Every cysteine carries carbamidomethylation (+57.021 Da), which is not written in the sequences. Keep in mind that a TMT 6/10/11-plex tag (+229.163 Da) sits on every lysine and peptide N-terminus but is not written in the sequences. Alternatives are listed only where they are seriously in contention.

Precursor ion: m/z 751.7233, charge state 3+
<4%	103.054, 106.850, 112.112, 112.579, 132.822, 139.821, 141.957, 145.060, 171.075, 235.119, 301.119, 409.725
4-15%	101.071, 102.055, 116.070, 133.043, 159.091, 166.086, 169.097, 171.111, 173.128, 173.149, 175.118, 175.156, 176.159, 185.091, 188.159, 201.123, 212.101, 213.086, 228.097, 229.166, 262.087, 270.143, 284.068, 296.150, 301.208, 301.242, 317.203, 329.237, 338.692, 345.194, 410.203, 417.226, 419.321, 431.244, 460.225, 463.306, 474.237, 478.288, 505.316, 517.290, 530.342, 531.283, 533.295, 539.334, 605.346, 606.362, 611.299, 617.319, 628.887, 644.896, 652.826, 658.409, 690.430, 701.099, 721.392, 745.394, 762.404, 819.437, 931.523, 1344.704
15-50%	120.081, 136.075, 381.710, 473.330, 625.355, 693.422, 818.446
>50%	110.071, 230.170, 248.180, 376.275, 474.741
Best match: FTFHADICTLPDTEK
How sure: confident, 99%
Cleavages seen: 13 of 14
Protein match: Albumin (ALB, P02769)
Observed mass: 2252.148 Da
Residues whose order the peaks leave open: F1-T2
Assignments: 102.055 = E immonium | 110.071 = H immonium | 120.081 = F immonium | 133.043 = C(cam) immonium | 230.170 = whole tag | 376.275 = y1 | 381.710 = b4^2 | 409.725 = y5^2 | 417.226 = b5^2 | 474.741 = b6^2 | 478.288 = b2 | 505.316 = y2 | 531.283 = b7^2 | 606.362 = y3 | 611.299 = b8^2 | 625.355 = b3 | 652.826 = b9-H2O^2 | 721.392 = y4 | 762.404 = b4 | 818.446 = y5 | 931.523 = y6

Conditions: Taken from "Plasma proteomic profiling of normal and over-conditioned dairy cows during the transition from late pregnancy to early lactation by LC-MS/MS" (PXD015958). Biological source: Bos taurus. The study asks how the plasma proteome of dairy cows changes during the transition from late pregnancy to early lactation, and whether it differs between over-conditioned (high body condition score) and normal cows. Plasma from 5 cows per group at days -49, +7 and +21 relative to calving was measured by TMT 10plex quantitative proteomics, with a pooled internal standard in each plex. Cleaved with trypsin. Measured on Q Exactive Plus.